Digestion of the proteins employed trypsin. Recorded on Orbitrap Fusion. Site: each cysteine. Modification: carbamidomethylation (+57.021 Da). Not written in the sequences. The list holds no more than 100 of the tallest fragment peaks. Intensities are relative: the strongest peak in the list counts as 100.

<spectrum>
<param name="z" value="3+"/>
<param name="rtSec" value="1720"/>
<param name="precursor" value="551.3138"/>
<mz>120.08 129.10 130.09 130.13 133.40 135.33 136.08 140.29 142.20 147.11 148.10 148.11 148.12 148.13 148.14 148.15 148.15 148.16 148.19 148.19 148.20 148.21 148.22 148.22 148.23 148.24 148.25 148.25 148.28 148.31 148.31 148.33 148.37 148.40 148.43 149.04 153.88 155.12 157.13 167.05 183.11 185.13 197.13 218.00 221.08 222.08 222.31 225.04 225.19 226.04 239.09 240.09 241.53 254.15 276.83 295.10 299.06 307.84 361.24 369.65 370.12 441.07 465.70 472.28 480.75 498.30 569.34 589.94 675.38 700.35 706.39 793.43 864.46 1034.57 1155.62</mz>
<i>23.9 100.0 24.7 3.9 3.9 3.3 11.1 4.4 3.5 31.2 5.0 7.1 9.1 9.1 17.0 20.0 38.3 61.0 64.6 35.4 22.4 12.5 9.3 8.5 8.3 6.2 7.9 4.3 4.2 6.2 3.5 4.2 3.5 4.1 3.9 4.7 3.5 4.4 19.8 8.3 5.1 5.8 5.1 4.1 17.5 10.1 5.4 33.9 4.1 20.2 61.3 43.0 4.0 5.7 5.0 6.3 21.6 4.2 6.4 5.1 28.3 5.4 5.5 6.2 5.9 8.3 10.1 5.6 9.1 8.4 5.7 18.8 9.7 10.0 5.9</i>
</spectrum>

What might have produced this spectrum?
KALGTFGLASHAHTIK (prob. 99%)

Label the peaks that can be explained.
imm. F at 120.08, y1-H2O at 129.10, y1-NH3 at 130.09, y1 at 147.11, b3-H2O^2 at 148.11, b2-NH3 at 183.11, y3 at 361.24, y4 at 498.30, y5 at 569.34, b7 at 675.38, y6 at 706.39, y7 at 793.43, y8 at 864.46, y10 at 1034.57

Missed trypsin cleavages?
Missed sites: 1, after K1.